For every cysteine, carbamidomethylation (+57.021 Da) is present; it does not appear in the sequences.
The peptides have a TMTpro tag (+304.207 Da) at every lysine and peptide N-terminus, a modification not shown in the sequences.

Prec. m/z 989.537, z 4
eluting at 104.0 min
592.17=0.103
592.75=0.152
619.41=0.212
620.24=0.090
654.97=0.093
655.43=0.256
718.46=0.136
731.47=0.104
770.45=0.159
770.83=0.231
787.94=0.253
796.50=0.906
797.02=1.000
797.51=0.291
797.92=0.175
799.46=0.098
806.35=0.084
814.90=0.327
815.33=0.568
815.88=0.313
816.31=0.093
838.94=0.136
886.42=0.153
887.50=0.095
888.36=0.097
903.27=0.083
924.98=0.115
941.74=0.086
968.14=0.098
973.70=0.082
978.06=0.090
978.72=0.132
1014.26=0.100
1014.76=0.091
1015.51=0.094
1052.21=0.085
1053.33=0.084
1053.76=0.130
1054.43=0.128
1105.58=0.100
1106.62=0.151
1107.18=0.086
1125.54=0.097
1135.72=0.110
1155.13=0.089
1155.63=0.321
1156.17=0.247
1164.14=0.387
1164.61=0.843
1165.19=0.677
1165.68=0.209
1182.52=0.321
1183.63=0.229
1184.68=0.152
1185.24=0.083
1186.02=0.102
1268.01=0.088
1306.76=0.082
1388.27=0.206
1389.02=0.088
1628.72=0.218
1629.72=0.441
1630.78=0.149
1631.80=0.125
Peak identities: 799.46 is y6+, 886.42 is y7+, 1182.52 is y10+, 1628.72 is y14+, 815.33 is y14++, 654.97 is b6++, 796.50 is b9++, 1164.61 is b16++, 1105.58 is b15-H2O++, 1155.13 is b16-H2O++, 887.50 is y7+ isotope, 1183.63 is y10+ isotope
Leading candidate: LDDKDLPSVPPLELSVPADYPAQSPLWIDR
Reliability: 60%
Next best: something unlisted (40%)

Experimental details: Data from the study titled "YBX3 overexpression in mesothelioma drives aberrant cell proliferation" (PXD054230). Sample origin: Homo sapiens. Experimental condition: material: cultured cells; mixed conditions: mesothelioma patient-derived cell lines 7T, 8T, 13T and healthy primary control cells. Digested with trypsin. These are CID spectra acquired on Orbitrap Fusion Lumos. Fragment masses are of low resolution, good to about 0.5 m/z.